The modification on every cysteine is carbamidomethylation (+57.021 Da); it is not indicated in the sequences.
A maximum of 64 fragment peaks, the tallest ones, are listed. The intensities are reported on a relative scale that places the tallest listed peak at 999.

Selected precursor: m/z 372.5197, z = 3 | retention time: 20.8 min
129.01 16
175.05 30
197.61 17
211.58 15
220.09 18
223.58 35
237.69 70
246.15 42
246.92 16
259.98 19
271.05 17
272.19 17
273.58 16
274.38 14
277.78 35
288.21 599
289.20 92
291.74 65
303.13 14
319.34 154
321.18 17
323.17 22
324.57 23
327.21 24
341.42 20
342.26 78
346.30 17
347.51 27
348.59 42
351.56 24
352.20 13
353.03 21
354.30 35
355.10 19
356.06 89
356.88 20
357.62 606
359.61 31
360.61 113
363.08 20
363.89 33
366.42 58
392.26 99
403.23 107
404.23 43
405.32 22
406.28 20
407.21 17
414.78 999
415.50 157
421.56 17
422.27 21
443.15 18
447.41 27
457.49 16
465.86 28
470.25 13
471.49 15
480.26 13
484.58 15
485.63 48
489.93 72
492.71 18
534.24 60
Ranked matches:
* GQVGPTGEAGSR [0.95]
PTMs: none | Chemical formula: C44H74N16O18 | Monoisotopic mass: 1114.5367 Da | Precursor mass error: +0.5 ppm | Bonds covered: 5 of 11 | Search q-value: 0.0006 | Measured neutral mass: 1114.537 Da
Annotation:
129.01 16 unknown
175.05 30 y1
197.61 17 unknown
211.58 15 unknown
220.09 18 unknown
223.58 35 unknown
237.69 70 unknown
246.15 42 unknown
246.92 16 unknown
259.98 19 unknown
271.05 17 unknown
272.19 17 unknown
273.58 16 unknown
274.38 14 unknown
277.78 35 unknown
288.21 599 y6++
289.20 92 unknown
291.74 65 unknown
303.13 14 unknown
319.34 154 y3
321.18 17 unknown
323.17 22 unknown
324.57 23 unknown
327.21 24 unknown
341.42 20 unknown
342.26 78 b4
346.30 17 unknown
347.51 27 unknown
348.59 42 unknown
351.56 24 unknown
352.20 13 unknown
353.03 21 unknown
354.30 35 unknown
355.10 19 unknown
356.06 89 unknown
356.88 20 unknown
357.62 606 unknown
359.61 31 unknown
360.61 113 unknown
363.08 20 unknown
363.89 33 unknown
366.42 58 unknown
392.26 99 unknown
403.23 107 unknown
404.23 43 unknown
405.32 22 unknown
406.28 20 unknown
407.21 17 unknown
414.78 999 unknown
415.50 157 unknown
421.56 17 unknown
422.27 21 unknown
443.15 18 unknown
447.41 27 unknown
457.49 16 unknown
465.86 28 y10++
470.25 13 unknown
471.49 15 unknown
480.26 13 unknown
484.58 15 unknown
485.63 48 unknown
489.93 72 unknown
492.71 18 unknown
534.24 60 unknown

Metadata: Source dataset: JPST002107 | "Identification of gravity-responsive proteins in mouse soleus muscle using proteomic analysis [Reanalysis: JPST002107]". Sample origin: Mus musculus. Soleus muscle proteins, apparently split into soluble and insoluble fractions, tryptic digestion, LC-MS/MS data-dependent acquisition on LTQ Orbitrap Elite; Mascot search against UniProt, 1% FDR; label-free quantification in Progenesis. Sample details: strain: C57BL/6J; material: soleus muscle; treatment: hypergravity. For digestion, trypsin was used. Run on LTQ Orbitrap Elite. Fragment m/z values are accurate only to about 0.5.